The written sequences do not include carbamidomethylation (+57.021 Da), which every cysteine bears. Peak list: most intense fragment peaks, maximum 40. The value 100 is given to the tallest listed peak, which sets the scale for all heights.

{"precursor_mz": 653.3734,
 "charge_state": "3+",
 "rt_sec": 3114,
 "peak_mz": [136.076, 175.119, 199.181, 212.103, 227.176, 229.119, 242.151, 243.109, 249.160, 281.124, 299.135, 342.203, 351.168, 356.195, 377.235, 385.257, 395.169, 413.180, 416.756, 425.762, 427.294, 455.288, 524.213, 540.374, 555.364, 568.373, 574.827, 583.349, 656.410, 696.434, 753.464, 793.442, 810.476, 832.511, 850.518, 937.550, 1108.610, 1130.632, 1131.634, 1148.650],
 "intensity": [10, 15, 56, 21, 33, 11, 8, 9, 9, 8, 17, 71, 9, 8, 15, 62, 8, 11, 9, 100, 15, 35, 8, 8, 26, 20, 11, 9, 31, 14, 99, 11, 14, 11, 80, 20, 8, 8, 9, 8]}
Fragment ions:
ion	m/z
y1+	175.119
a2+	199.181
int. NP	212.103
b2+	227.176
int. LD	229.119
int. LQ	242.151
int. QN	243.109
int. PNS-H2O	281.124
int. PNS	299.135
b3+	342.203
int. LQN	356.195
y7++	377.235
y3+	385.257
int. NPNS	413.180
y8-H2O++	416.756
y8++	425.762
a4+	427.294
b4+	455.288
a5+	540.374
y5+	555.364
b5+	568.373
y11++	574.827
y6+	656.410
b6+	696.434
y7+	753.464
b7-NH3+	793.442
b7+	810.476
y8-H2O+	832.511
y8+	850.518
y9+	937.550
b10+	1108.610
y11-H2O+	1130.632
y11-H2O+ M+1	1131.634
y11+	1148.650
Plausible peptides: {"LLDLLQNPNSPPTGIPLR": "99%"}
Mods: none
Calculated monoisotopic mass: 1957.0997 Da
Mass error: -0.7 ppm
Cleavages seen: 13 of 17
Species: Homo sapiens
Neutral mass: 1957.098 Da
Residues whose order the peaks leave open: P8-N9, G14-I15, P16-L17

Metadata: The biological material was derived from Homo sapiens. Acquired with HCD fragmentation.